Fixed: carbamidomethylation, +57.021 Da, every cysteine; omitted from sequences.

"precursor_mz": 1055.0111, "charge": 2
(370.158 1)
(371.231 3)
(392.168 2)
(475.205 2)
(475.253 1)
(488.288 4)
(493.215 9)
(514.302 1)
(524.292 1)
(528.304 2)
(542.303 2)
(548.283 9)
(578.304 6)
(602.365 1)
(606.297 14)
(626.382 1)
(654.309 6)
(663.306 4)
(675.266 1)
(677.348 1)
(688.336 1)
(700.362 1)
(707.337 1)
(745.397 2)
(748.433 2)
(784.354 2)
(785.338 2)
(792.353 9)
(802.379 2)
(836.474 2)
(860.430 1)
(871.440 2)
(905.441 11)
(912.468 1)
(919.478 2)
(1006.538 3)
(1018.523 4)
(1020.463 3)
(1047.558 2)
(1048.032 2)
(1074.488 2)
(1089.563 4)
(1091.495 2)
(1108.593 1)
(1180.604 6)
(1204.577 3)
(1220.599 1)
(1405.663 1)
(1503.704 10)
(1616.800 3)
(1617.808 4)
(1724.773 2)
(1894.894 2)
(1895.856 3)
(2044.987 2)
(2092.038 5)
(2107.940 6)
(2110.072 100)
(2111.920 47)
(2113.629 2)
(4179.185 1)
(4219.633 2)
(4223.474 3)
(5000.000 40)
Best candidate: TLMM(+15.99)LPADMALIEDPEFR
Conf.: 75%
Alternative assignments: TLM(+15.99)MLPADMALIEDPEFR (20%)
Explained peaks, assuming the first: [(392.168, "internal LMM(+15.99)"), (475.205, "b4-18"), (493.215, "b4"), (542.303, "b5-64"), (548.283, "y4"), (578.304, "a5"), (606.297, "b5"), (663.306, "y5"), (792.353, "y6"), (905.441, "y7"), (1018.523, "y8"), (1020.463, "b9"), (1089.563, "y9"), (1091.495, "b10"), (1204.577, "b11"), (1220.599, "y10"), (1503.704, "y13"), (1616.800, "y14"), (1617.808, "y14 iso1"), (1894.894, "y16")]

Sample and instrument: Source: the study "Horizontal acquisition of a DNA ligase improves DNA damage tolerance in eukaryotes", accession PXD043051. This one is from Adineta vaga. Sample details: material: whole animal soluble protein extract. Digestion: trypsin. Acquired on timsTOF Pro.